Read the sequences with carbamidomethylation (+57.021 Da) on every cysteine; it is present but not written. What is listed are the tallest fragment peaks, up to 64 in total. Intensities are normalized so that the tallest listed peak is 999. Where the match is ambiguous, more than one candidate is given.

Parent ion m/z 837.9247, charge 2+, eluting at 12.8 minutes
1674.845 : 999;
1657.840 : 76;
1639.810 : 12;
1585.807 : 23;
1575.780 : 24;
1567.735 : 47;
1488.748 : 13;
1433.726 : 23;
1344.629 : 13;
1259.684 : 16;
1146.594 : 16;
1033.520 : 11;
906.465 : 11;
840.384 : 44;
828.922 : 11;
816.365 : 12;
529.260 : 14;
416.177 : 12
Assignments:
1033.520,y9
1146.594,y10 +I
1259.684,y11 +I
1488.748,y13 +ND
1575.780,y14 +S
416.177,b4
529.260,b5 +I
1344.629,b12
1585.807,b14 +IK
828.922,parent-H2O++
1674.845,parent
Peptide candidates:
* VSNDIIQSKEDDIKA, probability 90%
Calculated mass: 1673.8472 Da; Mass error: -7.4 ppm; Backbone bonds with an ion: 7 of 14; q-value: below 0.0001; Protein: Neural cell adhesion molecule 2 (Ncam2, O35136); Protein positions: 823-837

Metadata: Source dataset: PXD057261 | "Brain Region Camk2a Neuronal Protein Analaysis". Sample from Mus musculus. Camk2a+ excitatory neurons in mice were labelled in vivo with a cell-type-specific BONCAT tool (mutant PheRS expressed under Camk2a-Cre), brain regions were dissected, and labelled nascent proteins were enriched and analysed by LC-MS. These runs compare cortex from a BONCAT transgenic mouse with a wild-type background control to identify labelled neuronal proteins. Brain tissue sonicated in urea/SDS lysis buffer, lipid and nucleic acid removal, pre-clearing, enrichment of azide-labelled proteins on DBCO agarose beads, digestion, desalting; nanoElute C18 25 cm, 32 min gradient, timsTOF Pro DDA-PASEF. Conditions of this sample: extract: BONCAT-labelled protein enrichment (DBCO beads). The protease here was trypsin. Note that the instrument was timsTOF Pro.